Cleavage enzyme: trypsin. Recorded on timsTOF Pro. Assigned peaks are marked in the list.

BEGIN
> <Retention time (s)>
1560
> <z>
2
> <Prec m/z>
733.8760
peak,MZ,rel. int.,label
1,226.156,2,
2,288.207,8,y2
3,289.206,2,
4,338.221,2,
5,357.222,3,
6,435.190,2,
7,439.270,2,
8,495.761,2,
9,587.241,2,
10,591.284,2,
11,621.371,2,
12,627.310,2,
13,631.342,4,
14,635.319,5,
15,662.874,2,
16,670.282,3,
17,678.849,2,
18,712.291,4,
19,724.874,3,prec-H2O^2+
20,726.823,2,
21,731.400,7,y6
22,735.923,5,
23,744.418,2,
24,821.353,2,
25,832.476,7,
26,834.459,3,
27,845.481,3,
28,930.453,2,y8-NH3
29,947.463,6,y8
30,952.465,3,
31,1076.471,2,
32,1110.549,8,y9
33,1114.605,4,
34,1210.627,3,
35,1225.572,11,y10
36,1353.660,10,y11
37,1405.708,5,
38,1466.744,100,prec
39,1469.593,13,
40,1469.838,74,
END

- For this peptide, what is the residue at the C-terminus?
  Arginine, symbol R.

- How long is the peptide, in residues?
  Peptide length = 12 residues.

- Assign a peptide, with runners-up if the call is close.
  LKDYDTTNLDIR, 99%

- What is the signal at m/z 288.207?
  The signal at m/z 288.207 is annotated y2: the last 2 residues (IR), charge 1+.